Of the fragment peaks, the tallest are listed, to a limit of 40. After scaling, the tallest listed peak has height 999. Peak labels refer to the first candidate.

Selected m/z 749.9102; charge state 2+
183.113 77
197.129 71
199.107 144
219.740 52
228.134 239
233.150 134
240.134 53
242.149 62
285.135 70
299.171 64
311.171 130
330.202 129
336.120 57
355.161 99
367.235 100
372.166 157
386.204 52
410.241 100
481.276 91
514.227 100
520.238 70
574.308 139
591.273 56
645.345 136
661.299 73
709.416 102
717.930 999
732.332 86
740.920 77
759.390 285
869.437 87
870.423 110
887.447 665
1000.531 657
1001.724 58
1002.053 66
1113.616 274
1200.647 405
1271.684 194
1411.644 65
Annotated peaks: 228.134 [b3+] | 242.149 [internal-LQ] | 299.171 [b4+] | 386.204 [b5+] | 481.276 [b6-H2O+] | 574.308 [y4+] | 645.345 [y5+] | 759.390 [y6+] | 870.423 [y7-NH3+] | 887.447 [y7+] | 1000.531 [y8+] | 1113.616 [y9+] | 1200.647 [y10+] | 1271.684 [y11+]
Best match: GAVASLLQNAYVHR
Match probability: 99%
Molecular formula: C66H107N21O19
Theoretical neutral mass: 1497.8052 Da
Explained intensity: 51%
Bonds covered: 8 of 13
Protein match: Magnesium-chelatase 67 kDa subunit (bchD, Q93SW0)
Organism: Chlorobaculum tepidum
Observed mass: 1497.806 Da
Order not shown by the fragments: G1-V3, Y11-R14

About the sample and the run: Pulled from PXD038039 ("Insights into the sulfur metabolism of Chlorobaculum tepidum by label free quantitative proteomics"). Taxon: Chlorobaculum tepidum TLS. Recorded for this sample: material: whole cell lysate; time: 40 hours post incubation. Proteins were subjected to digestion with trypsin. For these spectra the fragmentation method was HCD.